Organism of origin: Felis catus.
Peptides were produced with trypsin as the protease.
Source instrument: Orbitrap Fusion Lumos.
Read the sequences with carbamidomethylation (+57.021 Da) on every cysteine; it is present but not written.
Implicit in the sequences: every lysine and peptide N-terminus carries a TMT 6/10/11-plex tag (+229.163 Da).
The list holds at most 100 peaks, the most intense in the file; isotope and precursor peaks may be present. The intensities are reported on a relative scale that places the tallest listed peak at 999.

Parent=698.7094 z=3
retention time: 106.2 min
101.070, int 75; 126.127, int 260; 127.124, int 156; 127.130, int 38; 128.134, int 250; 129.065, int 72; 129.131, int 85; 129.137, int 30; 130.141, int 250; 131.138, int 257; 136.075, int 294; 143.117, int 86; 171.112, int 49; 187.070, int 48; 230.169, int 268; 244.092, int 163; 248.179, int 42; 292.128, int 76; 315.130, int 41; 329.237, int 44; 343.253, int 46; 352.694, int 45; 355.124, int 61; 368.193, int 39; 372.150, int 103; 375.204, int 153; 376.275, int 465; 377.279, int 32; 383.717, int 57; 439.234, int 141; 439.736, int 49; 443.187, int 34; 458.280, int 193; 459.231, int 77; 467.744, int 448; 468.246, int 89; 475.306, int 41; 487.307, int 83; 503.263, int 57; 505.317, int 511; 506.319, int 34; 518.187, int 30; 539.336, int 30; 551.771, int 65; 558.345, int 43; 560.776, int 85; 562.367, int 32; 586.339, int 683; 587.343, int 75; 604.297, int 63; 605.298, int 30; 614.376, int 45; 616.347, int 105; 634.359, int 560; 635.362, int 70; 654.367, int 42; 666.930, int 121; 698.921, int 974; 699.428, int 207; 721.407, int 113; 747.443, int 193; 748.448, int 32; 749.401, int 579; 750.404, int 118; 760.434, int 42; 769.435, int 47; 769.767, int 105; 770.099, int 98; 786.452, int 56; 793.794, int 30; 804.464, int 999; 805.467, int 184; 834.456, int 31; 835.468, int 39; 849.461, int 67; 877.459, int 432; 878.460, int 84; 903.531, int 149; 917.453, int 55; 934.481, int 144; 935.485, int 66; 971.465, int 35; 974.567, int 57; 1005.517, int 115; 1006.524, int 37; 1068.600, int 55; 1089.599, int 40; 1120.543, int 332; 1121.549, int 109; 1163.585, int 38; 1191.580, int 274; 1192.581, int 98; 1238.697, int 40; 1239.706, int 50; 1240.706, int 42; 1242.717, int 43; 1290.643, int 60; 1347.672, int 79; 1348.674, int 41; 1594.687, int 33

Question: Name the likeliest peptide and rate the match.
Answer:
1) IDQYQGADAVGLEEK (99%)

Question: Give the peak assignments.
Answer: 376.275 y1; 505.317 y2; 634.359 y3; 747.443 y4; 804.464 y5; 903.531 y6; 974.567 y7; 1089.599 y8; 343.253 b1; 458.280 b2; 586.339 b3; 749.401 b4; 877.459 b5; 934.481 b6; 1005.517 b7; 1120.543 b8; 1191.580 b9; 1290.643 b10; 1347.672 b11; 487.307 y2-H2O; 616.347 y3-H2O; 786.452 y5-H2O; 917.453 b6-NH3; 558.345 a3; 721.407 a4; 849.461 a5; 1163.585 a9; 129.065 int(GA); 143.117 int(AV-CO); 171.112 int(AV); 187.070 int(AD); 244.092 int(DQ); 292.128 int(QY); 315.130 int(GADA); 372.150 int(QGAD); 101.070 imm Q; 136.075 imm Y; 230.169 tag ion; 126.127 reporter ion; 127.124 reporter ion; 127.130 reporter ion; 128.134 reporter ion; 129.131 reporter ion; 129.137 reporter ion; 130.141 reporter ion; 131.138 reporter ion; 377.279 y1 iso1; 506.319 y2 iso1; 587.343 b3 iso1; 635.362 y3 iso1; 748.448 y4 iso1; 750.404 b4 iso1; 805.467 y5 iso1; 878.460 b5 iso1; 935.485 b6 iso1; 1006.524 b7 iso1; 1121.549 b8 iso1; 1192.581 b9 iso1; 1348.674 b11 iso1